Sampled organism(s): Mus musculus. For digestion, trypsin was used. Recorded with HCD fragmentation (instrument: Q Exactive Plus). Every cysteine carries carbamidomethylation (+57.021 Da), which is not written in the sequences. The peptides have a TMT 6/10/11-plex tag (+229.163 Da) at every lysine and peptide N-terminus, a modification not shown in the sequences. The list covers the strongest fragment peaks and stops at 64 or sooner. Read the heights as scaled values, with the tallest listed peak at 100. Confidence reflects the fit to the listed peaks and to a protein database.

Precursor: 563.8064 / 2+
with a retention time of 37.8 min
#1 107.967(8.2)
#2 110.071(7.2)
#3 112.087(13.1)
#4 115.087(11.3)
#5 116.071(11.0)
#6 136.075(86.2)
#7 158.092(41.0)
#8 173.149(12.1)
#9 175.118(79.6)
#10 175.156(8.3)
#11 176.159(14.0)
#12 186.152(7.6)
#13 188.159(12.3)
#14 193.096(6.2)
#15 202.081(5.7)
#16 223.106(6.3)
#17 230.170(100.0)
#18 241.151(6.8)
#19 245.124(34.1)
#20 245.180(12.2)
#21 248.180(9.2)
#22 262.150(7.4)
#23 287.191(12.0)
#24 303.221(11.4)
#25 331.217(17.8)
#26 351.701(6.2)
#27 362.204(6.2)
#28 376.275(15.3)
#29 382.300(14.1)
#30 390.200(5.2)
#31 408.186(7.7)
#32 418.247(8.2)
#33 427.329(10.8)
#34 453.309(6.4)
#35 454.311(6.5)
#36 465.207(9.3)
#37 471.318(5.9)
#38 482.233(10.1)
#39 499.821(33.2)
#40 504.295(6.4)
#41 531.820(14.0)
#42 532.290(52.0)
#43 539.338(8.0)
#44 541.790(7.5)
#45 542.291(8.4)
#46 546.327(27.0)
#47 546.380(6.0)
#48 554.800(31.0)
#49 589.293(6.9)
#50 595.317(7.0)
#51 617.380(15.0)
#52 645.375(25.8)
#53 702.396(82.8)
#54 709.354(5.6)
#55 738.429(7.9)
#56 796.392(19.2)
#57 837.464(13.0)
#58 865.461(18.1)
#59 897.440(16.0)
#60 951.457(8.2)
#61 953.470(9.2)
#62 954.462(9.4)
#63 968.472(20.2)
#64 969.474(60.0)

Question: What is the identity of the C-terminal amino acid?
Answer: Arginine (R).

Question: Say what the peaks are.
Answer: 112.087 R-NH3 immonium; 136.075 Y immonium; 158.092 y1-NH3+; 175.118 y1+; 202.081 internal-SN; 230.170 intact tag; 245.124 y2-NH3+; 262.150 y2+; 303.221 a1+; 331.217 b1+; 408.186 y3-NH3+; 418.247 b2+; 465.207 y4-NH3+; 482.233 y4+; 504.295 a3+; 532.290 b3+; 554.800 parent-H2O++; 595.317 y5+; 617.380 a4+; 645.375 b4+; 702.396 b5+; 709.354 y6+; 796.392 y7+; 837.464 a6+; 865.461 b6+

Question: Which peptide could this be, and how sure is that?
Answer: {"TSNLGYSR": "near certain, 99%"}

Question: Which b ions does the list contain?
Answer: b1, b2, b3, b4, b5 and b6.